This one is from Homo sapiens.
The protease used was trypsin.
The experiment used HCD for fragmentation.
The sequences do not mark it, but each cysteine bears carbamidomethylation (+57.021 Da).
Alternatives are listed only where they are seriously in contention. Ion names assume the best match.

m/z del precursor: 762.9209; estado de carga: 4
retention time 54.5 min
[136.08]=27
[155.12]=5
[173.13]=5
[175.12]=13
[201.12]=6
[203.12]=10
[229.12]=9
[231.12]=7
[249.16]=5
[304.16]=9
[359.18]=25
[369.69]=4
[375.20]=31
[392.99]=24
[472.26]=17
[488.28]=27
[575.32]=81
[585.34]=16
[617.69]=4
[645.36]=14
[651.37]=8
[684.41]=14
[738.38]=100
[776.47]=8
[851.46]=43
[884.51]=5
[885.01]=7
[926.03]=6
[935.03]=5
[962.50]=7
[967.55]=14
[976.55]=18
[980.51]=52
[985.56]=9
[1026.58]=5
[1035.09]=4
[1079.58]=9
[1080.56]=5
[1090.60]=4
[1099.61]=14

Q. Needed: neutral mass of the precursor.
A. It is 3047.654 Da, since (m/z − 1.00728) × 4 gives that value.

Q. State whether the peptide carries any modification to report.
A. None.

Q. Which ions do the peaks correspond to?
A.
ion	m/z
y_1 +R	175.12
y_2 +E	304.16
y_3 +A	375.20
y_4 +L	488.28
y_5 +S	575.32
y_6 +Y	738.38
y_6++	369.69
y_7 +L	851.46
y_8 +E	980.51
y_9 +V	1079.58
b_2 +VM	231.12
b_3 +Q	359.18
b_4 +I	472.26
b_5 +I	585.34
b_6 +V	684.41
b_14++	776.47
b_16++ +SE	884.51
b_17++ +T	935.03
b_18++ +T	985.56
b_19++ +V	1035.09
b_20++ +E	1099.61
y_8-H2O	962.50
b_17-H2O++	926.03
b_18-H2O++	976.55
b_19-NH3++	1026.58
b_20-H2O++	1090.60
a_2	203.12
int(IS-CO)	173.13
int(IS)	201.12
int(DL)	229.12
Y immonium	136.08
b_16++ M+1	885.01

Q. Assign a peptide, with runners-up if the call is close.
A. VMQIIVKGKNVDLISETTVELYSLAER (confidence 99%)

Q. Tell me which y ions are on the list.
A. y1, y2, y3, y4, y5, y6, y7, y8 and y9.

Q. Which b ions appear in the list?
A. b2, b3, b4, b5, b6, b14, b16, b17, b18, b19 and b20.

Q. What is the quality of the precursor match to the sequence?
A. That is an error of -1.0 ppm, since the calculated m/z is 762.9217.